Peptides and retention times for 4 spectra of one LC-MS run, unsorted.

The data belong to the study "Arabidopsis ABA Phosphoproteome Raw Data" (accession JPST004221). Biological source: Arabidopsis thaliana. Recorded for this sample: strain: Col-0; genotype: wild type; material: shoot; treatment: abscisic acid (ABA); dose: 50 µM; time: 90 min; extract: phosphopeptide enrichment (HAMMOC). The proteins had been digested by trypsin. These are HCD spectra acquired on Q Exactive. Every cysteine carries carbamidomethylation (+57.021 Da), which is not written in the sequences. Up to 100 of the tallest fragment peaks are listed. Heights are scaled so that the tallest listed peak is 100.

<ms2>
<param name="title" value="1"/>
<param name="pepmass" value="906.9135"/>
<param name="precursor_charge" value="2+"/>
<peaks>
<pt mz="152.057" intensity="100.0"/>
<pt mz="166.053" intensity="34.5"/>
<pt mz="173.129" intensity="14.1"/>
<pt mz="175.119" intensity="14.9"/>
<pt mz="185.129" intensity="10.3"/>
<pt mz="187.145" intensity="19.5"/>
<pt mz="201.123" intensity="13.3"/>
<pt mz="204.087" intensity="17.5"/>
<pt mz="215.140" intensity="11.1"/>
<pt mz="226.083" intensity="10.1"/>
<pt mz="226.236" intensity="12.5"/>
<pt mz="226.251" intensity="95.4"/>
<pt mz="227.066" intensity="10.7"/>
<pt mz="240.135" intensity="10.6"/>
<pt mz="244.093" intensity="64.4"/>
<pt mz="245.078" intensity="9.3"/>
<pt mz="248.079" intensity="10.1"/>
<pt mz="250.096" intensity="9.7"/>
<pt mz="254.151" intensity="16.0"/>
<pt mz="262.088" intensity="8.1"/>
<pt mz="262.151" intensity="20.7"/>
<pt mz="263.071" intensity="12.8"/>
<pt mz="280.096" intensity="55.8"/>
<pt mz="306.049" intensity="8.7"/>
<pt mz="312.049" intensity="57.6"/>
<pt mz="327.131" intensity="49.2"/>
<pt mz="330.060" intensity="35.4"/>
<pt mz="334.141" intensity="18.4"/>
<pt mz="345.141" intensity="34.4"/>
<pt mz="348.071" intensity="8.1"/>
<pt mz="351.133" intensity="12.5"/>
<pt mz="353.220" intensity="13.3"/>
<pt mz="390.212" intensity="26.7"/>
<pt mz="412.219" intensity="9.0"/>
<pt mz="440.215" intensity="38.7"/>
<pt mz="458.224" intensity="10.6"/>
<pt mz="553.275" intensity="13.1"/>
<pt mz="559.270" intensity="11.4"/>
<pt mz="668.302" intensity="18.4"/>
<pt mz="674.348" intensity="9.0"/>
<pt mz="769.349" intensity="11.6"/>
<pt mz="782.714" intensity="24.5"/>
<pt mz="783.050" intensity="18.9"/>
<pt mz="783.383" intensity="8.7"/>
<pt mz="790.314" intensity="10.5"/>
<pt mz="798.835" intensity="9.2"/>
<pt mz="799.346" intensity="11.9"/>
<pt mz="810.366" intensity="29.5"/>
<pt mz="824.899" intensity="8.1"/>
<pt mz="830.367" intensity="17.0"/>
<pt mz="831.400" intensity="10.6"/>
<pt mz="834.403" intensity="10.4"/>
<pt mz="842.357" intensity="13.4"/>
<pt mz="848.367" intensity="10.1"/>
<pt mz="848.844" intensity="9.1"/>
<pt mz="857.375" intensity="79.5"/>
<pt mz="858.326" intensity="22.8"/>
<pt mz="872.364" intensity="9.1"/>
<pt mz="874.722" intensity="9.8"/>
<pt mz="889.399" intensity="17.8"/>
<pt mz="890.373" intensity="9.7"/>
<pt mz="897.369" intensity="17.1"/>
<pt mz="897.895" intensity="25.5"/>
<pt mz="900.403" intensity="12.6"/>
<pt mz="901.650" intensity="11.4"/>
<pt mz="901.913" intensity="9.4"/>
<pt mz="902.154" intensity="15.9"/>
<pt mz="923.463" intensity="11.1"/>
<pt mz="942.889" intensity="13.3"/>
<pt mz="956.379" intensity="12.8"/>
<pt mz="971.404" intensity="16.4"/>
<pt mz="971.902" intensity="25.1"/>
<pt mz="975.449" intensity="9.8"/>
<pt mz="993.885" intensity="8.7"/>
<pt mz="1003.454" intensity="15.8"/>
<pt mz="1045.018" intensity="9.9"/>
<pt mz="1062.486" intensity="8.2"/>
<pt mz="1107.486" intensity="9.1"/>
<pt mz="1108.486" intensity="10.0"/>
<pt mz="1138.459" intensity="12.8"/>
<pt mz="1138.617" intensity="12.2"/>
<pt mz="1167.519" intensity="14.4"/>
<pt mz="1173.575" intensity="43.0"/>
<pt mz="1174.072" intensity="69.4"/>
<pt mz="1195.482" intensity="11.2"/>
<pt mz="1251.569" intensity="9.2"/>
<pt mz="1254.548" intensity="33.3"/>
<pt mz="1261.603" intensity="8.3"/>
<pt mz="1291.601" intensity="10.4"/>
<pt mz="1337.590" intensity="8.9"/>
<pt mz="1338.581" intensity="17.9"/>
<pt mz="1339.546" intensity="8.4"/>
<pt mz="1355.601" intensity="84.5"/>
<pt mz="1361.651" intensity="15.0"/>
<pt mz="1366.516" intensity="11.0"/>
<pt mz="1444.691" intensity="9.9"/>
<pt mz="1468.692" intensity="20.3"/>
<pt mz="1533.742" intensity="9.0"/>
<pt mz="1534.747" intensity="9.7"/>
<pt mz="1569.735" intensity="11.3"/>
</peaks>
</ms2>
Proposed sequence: DQTITSDEIKETTANM[+15.9949] [0.99]
Ions assigned: 1355.601: y12, 244.093: b2, 280.096: y2, 327.131: b3-H2O, 440.215: b4-H2O, 166.053: y1, 345.141: b3, 1254.548: y11, 810.366: y7, 897.895: prec-H2O^2+, 1468.692: y13, 1338.581: y12-NH3, 1003.454: b9, 1361.651: b12, 1167.519: y10, 263.071: y2-NH3, 351.133: y3, 559.270: b5, 1569.735: y14, 227.066: b2-NH3, 458.224: b4, 1291.601: y12-CH4SO, 226.083: b2-H2O, 1444.691: b13-H2O, 890.373: b8, 1534.747: b14 iso1, 872.364: b8-H2O, 1533.742: b14, 1337.590: y12-H2O, 262.088: y2-H2O
tR = 48.8 min

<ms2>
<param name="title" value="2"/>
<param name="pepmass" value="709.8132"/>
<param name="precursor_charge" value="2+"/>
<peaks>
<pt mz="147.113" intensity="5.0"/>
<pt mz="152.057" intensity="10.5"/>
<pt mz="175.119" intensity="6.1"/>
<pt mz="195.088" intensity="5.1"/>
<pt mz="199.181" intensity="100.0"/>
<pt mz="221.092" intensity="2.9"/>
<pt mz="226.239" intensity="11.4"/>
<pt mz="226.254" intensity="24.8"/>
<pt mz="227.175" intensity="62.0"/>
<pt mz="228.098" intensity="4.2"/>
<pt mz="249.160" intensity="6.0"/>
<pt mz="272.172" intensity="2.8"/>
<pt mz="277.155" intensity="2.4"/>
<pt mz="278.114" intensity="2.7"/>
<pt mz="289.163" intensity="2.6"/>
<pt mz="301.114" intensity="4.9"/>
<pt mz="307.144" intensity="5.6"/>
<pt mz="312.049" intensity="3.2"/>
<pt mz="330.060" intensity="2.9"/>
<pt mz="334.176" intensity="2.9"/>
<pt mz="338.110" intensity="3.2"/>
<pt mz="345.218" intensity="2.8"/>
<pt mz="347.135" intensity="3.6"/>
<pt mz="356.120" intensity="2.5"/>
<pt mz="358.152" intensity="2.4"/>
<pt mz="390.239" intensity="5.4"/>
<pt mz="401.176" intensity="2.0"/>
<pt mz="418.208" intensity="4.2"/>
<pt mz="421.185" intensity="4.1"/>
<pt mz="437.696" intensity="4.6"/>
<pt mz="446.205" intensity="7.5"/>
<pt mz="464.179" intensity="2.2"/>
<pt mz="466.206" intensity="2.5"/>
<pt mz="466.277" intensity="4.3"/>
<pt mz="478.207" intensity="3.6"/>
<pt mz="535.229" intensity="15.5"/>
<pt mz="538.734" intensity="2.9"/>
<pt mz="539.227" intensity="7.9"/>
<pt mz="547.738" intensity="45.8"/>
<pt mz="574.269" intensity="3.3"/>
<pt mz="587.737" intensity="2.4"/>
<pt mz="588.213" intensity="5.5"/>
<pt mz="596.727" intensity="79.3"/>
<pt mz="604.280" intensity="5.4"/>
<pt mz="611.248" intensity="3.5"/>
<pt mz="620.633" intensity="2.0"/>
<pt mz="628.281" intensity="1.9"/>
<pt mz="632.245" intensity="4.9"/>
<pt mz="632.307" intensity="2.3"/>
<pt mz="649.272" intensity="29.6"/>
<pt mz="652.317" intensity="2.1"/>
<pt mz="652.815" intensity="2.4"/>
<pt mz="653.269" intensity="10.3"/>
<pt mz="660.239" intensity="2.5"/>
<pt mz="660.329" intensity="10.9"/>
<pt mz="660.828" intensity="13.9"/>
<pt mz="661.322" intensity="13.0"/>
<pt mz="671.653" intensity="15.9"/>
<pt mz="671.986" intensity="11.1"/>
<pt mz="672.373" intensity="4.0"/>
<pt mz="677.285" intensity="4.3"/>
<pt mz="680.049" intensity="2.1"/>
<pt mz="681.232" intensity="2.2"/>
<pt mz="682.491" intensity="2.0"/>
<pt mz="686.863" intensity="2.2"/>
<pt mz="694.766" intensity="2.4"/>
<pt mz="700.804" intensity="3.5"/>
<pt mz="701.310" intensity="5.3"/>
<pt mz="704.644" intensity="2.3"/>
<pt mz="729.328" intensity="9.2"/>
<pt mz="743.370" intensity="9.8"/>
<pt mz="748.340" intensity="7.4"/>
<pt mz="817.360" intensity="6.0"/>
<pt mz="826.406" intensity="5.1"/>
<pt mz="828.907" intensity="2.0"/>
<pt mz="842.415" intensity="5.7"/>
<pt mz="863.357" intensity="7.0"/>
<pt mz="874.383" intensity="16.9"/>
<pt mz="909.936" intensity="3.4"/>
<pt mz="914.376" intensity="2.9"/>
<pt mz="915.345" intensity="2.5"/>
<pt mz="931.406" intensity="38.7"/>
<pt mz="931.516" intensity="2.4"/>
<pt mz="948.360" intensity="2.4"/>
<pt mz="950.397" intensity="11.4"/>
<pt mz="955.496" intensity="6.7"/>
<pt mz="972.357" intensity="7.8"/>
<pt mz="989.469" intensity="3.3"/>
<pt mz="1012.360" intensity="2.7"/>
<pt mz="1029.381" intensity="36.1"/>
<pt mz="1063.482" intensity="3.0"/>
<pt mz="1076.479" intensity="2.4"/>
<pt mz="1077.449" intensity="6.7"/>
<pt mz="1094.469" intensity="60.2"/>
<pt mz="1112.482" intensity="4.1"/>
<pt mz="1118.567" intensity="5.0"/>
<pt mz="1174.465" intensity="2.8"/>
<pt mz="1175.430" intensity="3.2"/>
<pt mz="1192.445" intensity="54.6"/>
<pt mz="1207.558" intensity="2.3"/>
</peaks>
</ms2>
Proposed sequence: IIYGGS[+79.9663]VNGGNCK [0.99]
Ions assigned: 199.181: a2, 596.727: y11^2+, 227.175: b2, 1094.469: b11-H2O, 1192.445: y11, 547.738: y11-H3PO4^2+, 931.406: y10-H3PO4, 1029.381: y10, 649.272: y6, 874.383: y9-H3PO4, 535.229: y5, 660.828: prec-H3PO4^2+, 653.269: y12^2+, 972.357: y9, 748.340: y7, 817.360: y8-H3PO4, 249.160: internal IY-CO, 307.144: y2, 588.213: y11-NH3^2+, 390.239: b3, 604.280: y12-H3PO4^2+, 701.310: prec-H2O^2+ iso1, 147.113: y1, 632.245: y6-NH3, 437.696: y9-H3PO4^2+, 421.185: y3, 1112.482: b11, 672.373: b7-H3PO4, 478.207: y4, 700.804: prec-H2O^2+, 221.092: internal YG, 334.176: internal IYG, 1012.360: y10-NH3, 278.114: internal YGG, 915.345: y8, 466.206: y10-H3PO4^2+, 277.155: internal IY, 1207.558: y12-H3PO4
tR = 38.2 min

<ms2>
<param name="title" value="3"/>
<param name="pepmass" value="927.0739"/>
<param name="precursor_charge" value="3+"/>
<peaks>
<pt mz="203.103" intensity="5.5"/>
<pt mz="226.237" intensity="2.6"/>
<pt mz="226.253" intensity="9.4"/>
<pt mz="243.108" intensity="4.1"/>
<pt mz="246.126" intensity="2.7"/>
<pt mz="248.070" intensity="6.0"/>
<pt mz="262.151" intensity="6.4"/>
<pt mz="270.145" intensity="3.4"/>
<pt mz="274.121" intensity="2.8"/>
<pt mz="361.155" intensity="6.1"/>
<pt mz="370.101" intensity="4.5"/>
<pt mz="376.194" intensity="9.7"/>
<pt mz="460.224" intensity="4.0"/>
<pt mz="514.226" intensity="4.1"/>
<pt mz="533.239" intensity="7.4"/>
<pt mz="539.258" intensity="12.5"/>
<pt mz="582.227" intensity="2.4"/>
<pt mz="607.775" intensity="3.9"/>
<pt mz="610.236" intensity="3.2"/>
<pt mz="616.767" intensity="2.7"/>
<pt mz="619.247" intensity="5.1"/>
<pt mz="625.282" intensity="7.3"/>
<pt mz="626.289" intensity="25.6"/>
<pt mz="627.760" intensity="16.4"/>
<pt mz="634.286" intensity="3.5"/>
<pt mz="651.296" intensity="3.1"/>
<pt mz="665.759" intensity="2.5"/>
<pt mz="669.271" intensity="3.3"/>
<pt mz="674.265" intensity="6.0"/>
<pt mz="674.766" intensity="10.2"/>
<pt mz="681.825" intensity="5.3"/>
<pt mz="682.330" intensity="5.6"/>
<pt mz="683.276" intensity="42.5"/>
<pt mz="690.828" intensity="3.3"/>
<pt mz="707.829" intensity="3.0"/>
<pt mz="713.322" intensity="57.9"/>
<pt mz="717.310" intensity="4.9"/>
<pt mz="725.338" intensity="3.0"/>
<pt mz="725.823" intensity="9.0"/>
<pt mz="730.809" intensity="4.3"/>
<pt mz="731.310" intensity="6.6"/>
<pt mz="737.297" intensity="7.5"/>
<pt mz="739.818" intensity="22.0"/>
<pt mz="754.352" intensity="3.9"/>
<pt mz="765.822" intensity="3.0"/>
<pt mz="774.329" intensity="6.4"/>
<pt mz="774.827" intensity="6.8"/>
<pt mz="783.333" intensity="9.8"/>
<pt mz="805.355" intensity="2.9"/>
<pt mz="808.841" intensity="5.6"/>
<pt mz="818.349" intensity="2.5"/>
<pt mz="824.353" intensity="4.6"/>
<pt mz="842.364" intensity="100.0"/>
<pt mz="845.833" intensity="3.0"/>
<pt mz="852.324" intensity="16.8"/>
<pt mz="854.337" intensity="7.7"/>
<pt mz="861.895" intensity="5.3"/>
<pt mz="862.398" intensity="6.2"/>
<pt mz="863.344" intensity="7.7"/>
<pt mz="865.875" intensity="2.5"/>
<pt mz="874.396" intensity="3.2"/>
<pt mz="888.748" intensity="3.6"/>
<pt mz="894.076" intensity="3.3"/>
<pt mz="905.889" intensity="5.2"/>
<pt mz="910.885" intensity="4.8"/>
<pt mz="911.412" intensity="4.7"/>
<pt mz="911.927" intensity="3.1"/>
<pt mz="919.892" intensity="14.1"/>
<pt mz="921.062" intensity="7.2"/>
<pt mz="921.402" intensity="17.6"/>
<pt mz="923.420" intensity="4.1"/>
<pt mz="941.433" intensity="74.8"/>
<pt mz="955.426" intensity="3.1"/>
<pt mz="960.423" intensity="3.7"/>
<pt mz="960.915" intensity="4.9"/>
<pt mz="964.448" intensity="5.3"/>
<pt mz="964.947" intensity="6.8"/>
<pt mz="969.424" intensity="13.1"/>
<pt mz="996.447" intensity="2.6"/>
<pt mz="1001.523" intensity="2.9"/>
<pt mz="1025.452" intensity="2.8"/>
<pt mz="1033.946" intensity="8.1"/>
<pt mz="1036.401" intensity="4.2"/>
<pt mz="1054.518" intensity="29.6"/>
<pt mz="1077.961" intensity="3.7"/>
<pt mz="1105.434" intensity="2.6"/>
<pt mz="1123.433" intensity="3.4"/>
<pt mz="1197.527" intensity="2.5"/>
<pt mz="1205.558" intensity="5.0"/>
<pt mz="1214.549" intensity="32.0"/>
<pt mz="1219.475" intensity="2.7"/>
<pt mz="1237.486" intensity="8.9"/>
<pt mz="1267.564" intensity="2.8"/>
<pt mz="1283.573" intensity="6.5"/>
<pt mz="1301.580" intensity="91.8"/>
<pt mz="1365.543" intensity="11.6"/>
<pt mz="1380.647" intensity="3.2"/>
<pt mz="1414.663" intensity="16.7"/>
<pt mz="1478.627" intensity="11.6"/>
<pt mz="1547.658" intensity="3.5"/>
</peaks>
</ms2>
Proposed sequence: TTS[+79.9663]PNRDPSSNQISCLVESSYNSR [0.98]
Ions assigned: 842.364: y7, 1301.580: y11, 941.433: y8, 713.322: y6, 683.276: b12^2+, 1214.549: y10, 1054.518: y9, 626.289: y5, 739.818: b13^2+, 921.402: prec-NH3^3+, 852.324: b7, 1414.663: y12, 919.892: b16^2+, 969.424: b17^2+, 539.258: y4, 1478.627: b13, 1365.543: b12, 674.766: b12-NH3^2+, 783.333: b14^2+, 376.194: y3, 1237.486: b11, 1033.946: b18^2+, 863.344: b15^2+, 854.337: b15-H2O^2+, 737.297: b6, 921.062: prec-H2O^3+, 964.947: y17^2+ iso1, 774.827: b14-NH3^2+, 731.310: b13-NH3^2+, 1283.573: y11-H2O, 262.151: y2, 774.329: b14-H2O^2+, 361.155: internal ISC, 248.070: internal SC, 674.265: b12-H2O^2+, 203.103: b2, 964.448: y17^2+, 619.247: b11^2+, 1205.558: y21^2+, 960.915: b17-NH3^2+, 910.885: b16-H2O^2+, 824.353: y7-H2O, 370.101: b3, 730.809: b13-H2O^2+, 1036.401: b9, 514.226: internal PSSNQ, 243.108: internal NQ, 923.420: y8-H2O, 460.224: internal SCLV, 607.775: y10^2+, 754.352: b7-H3PO4, 960.423: b17-H2O^2+, 1547.658: b14-H2O, 634.286: b12-H3PO4^2+, 1123.433: b10, 690.828: b13-H3PO4^2+, 610.236: b11-H2O^2+, 1380.647: b13-H3PO4, 651.296: y11^2+, 707.829: y12^2+, 274.121: internal CL, 1267.564: b12-H3PO4, 1219.475: b11-H2O, 246.126: internal CL-CO, 1105.434: b10-H2O, 1197.527: y10-NH3
tR = 78.0 min

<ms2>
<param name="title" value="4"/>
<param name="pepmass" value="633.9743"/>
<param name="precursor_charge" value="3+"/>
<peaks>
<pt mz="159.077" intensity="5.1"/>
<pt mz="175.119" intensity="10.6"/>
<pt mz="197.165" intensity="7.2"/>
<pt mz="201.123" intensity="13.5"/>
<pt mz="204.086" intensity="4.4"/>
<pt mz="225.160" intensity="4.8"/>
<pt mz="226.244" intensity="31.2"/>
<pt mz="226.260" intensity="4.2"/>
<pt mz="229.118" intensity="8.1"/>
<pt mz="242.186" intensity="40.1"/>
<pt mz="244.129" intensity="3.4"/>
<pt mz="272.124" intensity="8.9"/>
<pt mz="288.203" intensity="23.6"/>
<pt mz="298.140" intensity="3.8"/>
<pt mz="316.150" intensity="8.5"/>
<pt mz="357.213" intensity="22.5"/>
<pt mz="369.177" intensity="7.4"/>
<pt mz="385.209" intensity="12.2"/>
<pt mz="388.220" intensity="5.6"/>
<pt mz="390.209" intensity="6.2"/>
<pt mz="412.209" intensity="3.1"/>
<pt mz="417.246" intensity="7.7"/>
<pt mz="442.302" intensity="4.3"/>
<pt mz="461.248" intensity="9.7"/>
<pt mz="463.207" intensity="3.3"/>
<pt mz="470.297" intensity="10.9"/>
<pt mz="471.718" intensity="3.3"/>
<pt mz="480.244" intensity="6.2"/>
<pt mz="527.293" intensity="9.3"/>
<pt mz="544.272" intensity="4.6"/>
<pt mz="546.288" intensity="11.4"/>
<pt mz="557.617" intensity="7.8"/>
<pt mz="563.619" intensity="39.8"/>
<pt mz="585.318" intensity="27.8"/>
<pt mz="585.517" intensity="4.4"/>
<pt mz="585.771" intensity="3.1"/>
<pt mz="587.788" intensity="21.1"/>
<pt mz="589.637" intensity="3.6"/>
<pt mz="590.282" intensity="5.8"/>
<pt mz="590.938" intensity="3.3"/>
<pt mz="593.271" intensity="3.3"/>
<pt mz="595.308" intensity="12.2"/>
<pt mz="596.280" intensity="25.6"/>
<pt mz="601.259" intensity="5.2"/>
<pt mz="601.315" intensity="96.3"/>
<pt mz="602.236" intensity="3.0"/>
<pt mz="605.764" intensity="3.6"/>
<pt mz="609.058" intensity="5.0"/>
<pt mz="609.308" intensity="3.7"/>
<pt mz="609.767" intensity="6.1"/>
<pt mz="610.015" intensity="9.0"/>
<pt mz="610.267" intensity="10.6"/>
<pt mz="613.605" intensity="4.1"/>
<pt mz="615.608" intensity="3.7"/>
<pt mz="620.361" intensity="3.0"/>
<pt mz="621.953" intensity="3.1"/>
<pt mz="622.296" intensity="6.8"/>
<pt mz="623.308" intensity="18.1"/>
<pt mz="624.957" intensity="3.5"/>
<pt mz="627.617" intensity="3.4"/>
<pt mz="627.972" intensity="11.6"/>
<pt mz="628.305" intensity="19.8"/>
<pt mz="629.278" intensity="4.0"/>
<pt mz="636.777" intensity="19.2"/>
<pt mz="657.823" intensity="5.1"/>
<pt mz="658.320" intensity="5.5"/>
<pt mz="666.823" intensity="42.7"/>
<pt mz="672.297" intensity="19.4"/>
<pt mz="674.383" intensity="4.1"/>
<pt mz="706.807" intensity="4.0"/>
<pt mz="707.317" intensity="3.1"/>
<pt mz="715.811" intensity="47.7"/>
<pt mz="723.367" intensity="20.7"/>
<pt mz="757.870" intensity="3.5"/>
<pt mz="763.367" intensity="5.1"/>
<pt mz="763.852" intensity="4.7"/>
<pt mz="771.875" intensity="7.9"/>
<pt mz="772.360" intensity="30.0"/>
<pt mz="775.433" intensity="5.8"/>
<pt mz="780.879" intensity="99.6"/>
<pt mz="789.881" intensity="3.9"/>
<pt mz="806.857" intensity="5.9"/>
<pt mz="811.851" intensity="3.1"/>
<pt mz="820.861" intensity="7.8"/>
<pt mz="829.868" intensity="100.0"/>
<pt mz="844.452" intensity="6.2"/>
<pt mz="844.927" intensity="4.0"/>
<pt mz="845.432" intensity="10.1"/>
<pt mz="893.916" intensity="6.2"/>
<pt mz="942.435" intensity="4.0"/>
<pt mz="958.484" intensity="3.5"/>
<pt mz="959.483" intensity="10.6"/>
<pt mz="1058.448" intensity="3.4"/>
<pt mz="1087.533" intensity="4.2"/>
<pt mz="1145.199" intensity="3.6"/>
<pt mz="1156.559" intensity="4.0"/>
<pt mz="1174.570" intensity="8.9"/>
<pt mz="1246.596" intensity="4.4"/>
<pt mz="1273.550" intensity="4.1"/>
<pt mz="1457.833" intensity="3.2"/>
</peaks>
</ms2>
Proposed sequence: LKDLSASQDS[+79.9663]TKEELR [0.99]
Ions assigned: 829.868: y14^2+, 780.879: y14-H3PO4^2+, 601.315: prec-H3PO4^3+, 715.811: y12^2+, 666.823: y12-H3PO4^2+, 242.186: b2, 772.360: y13^2+, 596.280: y15^3+, 288.203: y2, 357.213: b3, 587.788: y10-H3PO4^2+, 723.367: y13-H3PO4^2+, 628.305: prec-NH3^3+, 672.297: y11^2+, 636.777: y10^2+, 623.308: y11-H3PO4^2+, 201.123: internal LS, 627.972: prec-H2O^3+, 546.288: y4, 470.297: b4, 175.119: y1, 959.483: y8-H3PO4, 1174.570: y10-H3PO4, 316.150: internal DLS, 229.118: internal DL, 820.861: y14-H2O^2+, 417.246: y3, 480.244: y8-H3PO4^2+, 893.916: y15^2+, 844.452: y7-H3PO4, 806.857: b14^2+, 775.433: y6, 388.220: y6^2+, 159.077: internal SA, 225.160: b2-NH3, 544.272: y9-H3PO4^2+, 442.302: a4, 1087.533: y9-H3PO4, 674.383: y5, 844.927: y15-H3PO4^2+, 706.807: y12-H2O^2+, 942.435: y7, 298.140: internal DLS-H2O, 757.870: b14-H3PO4^2+, 958.484: b9, 244.129: internal KD, 471.718: y7^2+, 463.207: y7-NH3^2+
tR = 35.7 min